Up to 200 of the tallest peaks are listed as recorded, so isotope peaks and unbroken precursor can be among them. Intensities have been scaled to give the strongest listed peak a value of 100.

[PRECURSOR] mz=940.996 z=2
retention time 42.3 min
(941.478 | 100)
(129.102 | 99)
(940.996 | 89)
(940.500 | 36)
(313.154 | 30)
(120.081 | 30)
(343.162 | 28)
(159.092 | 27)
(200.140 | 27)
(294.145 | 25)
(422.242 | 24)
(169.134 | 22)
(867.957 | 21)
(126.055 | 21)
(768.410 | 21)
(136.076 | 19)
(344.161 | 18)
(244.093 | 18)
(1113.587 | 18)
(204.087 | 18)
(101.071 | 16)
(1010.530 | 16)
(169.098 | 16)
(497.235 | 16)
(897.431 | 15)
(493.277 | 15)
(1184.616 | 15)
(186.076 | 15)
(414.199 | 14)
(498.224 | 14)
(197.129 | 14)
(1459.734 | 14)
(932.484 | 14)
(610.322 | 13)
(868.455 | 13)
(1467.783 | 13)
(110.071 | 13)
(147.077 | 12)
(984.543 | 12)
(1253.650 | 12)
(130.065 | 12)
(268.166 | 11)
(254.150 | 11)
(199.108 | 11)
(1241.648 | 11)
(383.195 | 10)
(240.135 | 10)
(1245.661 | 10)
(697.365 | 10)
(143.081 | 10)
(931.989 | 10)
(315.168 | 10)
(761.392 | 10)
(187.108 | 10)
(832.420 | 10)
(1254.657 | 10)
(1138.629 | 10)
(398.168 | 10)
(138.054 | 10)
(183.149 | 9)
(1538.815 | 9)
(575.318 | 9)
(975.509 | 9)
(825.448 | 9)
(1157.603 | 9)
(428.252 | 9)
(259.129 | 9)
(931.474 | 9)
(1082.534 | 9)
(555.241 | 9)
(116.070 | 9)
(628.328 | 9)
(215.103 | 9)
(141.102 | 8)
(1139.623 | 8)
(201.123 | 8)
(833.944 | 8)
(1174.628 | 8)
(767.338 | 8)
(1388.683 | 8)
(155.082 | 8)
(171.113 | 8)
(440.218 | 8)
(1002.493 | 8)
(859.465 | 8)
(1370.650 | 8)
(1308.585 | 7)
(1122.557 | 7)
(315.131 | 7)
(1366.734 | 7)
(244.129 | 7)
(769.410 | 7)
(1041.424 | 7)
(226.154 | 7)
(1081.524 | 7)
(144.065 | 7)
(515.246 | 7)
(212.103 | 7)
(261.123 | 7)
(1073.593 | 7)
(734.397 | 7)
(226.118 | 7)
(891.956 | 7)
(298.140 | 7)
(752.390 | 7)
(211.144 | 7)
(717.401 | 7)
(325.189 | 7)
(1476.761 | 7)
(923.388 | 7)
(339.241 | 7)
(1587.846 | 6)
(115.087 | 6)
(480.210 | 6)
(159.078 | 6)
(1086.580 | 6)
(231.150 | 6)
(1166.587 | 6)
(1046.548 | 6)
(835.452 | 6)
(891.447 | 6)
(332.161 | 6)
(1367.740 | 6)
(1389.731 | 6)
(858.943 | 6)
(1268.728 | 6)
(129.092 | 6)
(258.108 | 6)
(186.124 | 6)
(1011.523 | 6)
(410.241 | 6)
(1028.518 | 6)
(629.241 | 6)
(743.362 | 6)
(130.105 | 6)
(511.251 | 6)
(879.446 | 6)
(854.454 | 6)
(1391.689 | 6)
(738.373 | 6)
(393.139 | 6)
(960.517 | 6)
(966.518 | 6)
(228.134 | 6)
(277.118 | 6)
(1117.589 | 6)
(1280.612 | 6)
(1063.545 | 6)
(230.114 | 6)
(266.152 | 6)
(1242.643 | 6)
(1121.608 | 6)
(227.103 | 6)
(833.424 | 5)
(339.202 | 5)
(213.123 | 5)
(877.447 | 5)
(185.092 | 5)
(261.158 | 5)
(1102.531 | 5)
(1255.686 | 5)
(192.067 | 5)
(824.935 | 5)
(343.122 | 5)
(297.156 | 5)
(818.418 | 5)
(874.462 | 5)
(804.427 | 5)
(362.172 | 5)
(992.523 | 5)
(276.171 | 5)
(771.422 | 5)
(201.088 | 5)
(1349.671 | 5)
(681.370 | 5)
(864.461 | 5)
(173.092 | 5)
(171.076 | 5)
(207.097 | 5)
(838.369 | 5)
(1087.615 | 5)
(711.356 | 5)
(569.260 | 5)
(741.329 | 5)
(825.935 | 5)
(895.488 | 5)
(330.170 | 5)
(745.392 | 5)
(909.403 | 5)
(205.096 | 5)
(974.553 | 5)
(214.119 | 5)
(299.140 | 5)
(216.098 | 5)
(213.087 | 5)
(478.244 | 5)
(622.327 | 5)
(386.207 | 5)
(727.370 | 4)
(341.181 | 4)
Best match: VDQATLDKLEAGFAKFQ, probability 99%
Modified residues: none
Calculated monoisotopic mass: 1879.9680 Da
Share of listed intensity explained: 35%
Bond coverage: 16 of 16
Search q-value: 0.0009
Stretches of unproven order: none
Ions assigned:
101.071,immonium Q
120.081,immonium F
147.077,y1
187.108,a2
215.103,b2
258.108,internal-EAG
277.118,y2-NH3
294.145,y2
315.131,internal-DQA
315.168,a3
343.162,b3
386.207,a4
414.199,b4
422.242,y3
440.218,y8-H2O++
493.277,y4
497.235,b5-H2O
498.224,b5-NH3
515.246,b5
610.322,b6-H2O
628.328,b6
697.365,y6
734.397,y13++
743.362,b7
761.392,y14-NH3++
768.410,y7
769.410,y7 isotope
824.935,y15-H2O++
833.944,y15++
858.943,b16-H2O++
867.957,b16++
868.455,b16++ isotope
879.446,y8-H2O
891.447,y16++
891.956,y16++ isotope
931.989,precursor-H2O++
932.484,precursor-NH3++
940.996,precursor++
966.518,b9-H2O
984.543,b9
992.523,y9-H2O
1010.530,y9
1113.587,b10
1121.608,y10-NH3
1138.629,y10
1139.623,y10 isotope
1184.616,b11
1241.648,b12
1242.643,b12 isotope
1253.650,y11
1254.657,y11 isotope
1366.734,y12
1367.740,y12 isotope
1459.734,b14
1467.783,y13
1538.815,y14
1587.846,b15

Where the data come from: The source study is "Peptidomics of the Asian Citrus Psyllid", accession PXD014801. Organism(s): Diaphorina citri. Digestion enzyme: none used. The instrument in this experiment was Orbitrap Fusion Lumos.